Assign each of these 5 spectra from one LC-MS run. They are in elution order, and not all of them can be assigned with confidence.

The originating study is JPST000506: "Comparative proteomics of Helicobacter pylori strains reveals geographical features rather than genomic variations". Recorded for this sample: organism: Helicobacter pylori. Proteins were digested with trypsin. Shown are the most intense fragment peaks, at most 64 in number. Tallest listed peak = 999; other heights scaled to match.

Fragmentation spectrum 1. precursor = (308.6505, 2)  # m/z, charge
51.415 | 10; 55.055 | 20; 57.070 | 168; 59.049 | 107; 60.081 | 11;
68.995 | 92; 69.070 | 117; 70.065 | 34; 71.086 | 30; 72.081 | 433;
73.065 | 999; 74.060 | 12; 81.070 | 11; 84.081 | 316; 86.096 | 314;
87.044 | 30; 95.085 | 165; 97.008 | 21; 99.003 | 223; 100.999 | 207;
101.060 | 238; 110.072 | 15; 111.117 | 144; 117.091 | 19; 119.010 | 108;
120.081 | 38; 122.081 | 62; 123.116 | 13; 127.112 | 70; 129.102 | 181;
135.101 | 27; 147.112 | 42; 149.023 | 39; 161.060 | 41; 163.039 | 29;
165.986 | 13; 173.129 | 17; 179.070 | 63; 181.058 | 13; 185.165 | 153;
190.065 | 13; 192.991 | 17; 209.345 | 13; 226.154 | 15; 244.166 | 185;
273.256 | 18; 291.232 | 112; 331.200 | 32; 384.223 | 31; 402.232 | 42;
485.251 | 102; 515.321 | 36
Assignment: unidentified

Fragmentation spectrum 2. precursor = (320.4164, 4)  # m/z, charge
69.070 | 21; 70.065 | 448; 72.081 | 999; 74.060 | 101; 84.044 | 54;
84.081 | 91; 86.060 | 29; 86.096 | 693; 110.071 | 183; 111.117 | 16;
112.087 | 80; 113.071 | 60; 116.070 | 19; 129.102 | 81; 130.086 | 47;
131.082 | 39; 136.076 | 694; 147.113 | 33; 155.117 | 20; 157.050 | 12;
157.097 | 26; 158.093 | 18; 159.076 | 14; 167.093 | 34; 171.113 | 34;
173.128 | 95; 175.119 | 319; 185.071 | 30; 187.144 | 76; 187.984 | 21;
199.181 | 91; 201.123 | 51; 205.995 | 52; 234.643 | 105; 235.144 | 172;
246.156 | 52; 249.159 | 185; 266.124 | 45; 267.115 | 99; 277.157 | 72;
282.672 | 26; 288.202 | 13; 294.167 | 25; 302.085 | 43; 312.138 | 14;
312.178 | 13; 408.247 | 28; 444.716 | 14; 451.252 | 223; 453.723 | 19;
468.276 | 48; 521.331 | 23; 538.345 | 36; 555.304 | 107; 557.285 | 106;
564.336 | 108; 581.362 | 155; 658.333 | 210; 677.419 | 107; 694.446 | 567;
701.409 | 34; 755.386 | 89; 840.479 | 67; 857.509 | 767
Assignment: no peptide assigned

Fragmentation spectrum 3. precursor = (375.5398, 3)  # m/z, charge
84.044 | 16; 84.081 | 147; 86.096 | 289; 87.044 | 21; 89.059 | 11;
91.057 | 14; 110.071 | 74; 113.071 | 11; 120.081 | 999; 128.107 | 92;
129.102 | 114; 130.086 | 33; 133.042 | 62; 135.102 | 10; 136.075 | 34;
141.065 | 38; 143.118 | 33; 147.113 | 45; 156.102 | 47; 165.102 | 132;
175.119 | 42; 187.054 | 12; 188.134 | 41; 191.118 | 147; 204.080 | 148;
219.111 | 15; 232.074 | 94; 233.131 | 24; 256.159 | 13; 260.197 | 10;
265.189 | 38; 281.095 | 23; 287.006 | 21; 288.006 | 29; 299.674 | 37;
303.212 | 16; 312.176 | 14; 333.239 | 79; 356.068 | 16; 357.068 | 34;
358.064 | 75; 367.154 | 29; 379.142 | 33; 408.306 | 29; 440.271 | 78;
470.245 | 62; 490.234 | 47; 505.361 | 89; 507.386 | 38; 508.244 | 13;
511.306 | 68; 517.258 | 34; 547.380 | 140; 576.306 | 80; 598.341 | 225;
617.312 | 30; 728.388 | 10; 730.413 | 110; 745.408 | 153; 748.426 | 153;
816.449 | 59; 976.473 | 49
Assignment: KHNFKSHAR
Confidence: tentative, 45%
Assignments: 84.08 [imm(K-NH3)], 110.07 [imm(H)], 120.08 [imm(F)], 175.12 [y1], 299.67 [y5²⁺], 470.25 [y4], 598.34 [y5], 728.39 [y6-NH3], 745.41 [y6]
Likely co-fragmented peptide: FC(+57.02)AFSAHRK (3+), giving 147.11 [y1], 303.21 [y2], 379.14 [b3], 440.27 [y3], 511.31 [y4], 816.45 [y7], 976.47 [y8]

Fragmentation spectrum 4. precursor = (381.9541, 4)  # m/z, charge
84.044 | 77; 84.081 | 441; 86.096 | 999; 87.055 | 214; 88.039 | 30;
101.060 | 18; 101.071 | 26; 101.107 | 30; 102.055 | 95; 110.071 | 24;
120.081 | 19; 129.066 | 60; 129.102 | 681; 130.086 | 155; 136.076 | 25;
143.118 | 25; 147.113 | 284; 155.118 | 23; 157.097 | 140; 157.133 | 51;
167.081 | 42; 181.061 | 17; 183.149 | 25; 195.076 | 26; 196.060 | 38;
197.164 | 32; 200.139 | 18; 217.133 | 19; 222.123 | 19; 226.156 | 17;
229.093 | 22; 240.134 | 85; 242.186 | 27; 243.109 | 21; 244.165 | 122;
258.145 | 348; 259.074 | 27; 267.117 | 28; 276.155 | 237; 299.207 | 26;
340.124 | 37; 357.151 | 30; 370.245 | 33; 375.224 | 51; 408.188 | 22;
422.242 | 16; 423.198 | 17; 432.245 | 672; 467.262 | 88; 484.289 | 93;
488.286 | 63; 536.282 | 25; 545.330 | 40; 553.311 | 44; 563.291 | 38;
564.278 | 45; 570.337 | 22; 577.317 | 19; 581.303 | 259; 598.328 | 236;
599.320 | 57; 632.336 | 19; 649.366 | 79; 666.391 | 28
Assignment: not identified
Several fragments fit a peptide of similar m/z: KIGANNIGVEK (3+), giving 147.11 [y1], 242.19 [b2], 276.16 [y2], 299.21 [b3], 370.25 [b4], 375.22 [y3], 432.25 [y4], 484.29 [b5], 545.33 [y5], 598.33 [b6]

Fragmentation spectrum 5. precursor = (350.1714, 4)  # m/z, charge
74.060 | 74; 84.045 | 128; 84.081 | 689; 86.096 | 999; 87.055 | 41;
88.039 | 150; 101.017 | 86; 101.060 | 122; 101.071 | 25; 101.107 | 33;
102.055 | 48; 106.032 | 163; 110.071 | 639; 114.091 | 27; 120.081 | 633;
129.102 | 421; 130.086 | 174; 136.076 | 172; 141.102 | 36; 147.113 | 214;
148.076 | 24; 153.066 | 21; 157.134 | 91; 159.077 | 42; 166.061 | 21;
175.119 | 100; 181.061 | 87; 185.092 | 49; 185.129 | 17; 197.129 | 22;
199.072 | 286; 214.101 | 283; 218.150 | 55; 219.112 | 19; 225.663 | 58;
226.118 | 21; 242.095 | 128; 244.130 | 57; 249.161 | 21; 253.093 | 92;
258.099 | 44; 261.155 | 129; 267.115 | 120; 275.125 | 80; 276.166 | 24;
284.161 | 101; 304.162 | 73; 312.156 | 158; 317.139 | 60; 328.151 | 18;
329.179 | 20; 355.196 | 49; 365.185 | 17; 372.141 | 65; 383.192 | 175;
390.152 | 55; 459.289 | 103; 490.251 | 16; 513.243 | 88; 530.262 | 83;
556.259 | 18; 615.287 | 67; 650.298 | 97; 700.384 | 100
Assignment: unknown